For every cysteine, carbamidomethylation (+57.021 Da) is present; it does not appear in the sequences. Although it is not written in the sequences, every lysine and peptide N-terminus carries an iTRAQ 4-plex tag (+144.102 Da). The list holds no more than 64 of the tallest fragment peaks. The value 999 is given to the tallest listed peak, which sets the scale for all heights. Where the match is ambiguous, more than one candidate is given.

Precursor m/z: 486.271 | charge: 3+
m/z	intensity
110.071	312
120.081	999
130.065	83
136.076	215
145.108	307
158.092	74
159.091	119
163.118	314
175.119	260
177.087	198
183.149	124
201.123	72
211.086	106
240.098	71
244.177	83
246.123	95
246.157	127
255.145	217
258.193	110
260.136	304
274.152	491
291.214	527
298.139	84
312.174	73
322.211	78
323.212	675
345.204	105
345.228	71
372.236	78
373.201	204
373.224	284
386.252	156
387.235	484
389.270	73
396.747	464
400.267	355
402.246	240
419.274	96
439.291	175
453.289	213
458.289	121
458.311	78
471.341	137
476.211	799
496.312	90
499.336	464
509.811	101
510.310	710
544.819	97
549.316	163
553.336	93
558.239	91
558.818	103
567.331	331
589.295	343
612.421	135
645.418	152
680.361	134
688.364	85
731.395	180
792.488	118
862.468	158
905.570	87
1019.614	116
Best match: LKDFLNNFSA (very high)
Mods: only the fixed ones | Chemical formula: C62[13C]6H105N15[15N]2O18 | Intensity explained: 33% | Protein's organism: Mus musculus | Measured neutral mass: 1455.791 Da | Stretches of unproven order: K2-D3, S9-A10
Explained peaks:
m/z 120.081: F immonium
m/z 510.310: b6^2
m/z 323.212: b3^2
m/z 396.747: b4^2
m/z 567.331: b7^2
m/z 145.108: tag ion
m/z 453.289: b5^2
m/z 177.087: y2
m/z 645.418: b3
m/z 792.488: b4
m/z 1019.614: b6
m/z 258.193: b1
m/z 558.818: b7-17^2
m/z 905.570: b5

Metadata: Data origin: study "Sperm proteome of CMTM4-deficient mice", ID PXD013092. The origin of the sample is Mus musculus. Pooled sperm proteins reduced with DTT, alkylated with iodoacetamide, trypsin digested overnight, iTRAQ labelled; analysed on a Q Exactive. Experimental condition: material: sperm; itraq mix: Cmtm4 knockout and wild type. The proteins had been digested by trypsin. Instrument used: Q Exactive.